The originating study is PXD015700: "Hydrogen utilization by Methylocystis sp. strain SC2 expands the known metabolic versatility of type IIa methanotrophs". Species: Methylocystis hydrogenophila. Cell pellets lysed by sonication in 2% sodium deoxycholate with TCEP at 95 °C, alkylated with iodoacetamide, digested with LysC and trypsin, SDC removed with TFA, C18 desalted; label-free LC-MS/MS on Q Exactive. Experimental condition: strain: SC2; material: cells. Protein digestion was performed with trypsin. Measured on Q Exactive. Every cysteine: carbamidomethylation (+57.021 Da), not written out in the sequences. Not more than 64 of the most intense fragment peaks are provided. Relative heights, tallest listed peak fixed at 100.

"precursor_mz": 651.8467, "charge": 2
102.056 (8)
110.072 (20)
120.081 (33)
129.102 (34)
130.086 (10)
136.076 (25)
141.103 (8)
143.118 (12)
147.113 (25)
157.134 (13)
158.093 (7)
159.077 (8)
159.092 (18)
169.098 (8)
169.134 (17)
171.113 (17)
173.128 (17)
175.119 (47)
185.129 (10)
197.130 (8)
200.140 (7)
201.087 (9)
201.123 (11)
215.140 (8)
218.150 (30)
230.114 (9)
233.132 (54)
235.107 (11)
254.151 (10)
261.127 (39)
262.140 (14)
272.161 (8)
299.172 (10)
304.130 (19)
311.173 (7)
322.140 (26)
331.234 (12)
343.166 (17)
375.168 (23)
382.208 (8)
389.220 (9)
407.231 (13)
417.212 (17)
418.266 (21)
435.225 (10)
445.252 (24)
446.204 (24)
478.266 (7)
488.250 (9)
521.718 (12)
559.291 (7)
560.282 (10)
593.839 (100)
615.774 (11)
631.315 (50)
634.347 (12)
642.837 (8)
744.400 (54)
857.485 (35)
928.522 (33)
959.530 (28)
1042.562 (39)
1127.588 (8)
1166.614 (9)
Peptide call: M(+15.99)LNALIADAQAR (confident, 99%)
Monoisotopic mass: 1301.6762 Da
Precursor error: +2.1 ppm
Intensity explained: 39%
Cleavages seen: 8 of 11
Protein: Uncharacterized protein (EHO51_03495, A0A3G8M3I9)
Position in protein: 1-12
Observed mass: 1301.679 Da
Ion assignments: 158.09 is y1-NH3, 175.12 is y1, 197.13 is b2-CH4SO, 233.13 is a2, 261.13 is b2, 299.17 is int. LNA, 311.17 is b3-CH4SO, 375.17 is b3, 382.21 is b4-CH4SO, 445.25 is y4, 446.20 is b4, 559.29 is b5, 560.28 is y5, 631.32 is y6, 642.84 is precursor-H2O++, 744.40 is y7, 857.49 is y8, 928.52 is y9, 1042.56 is y10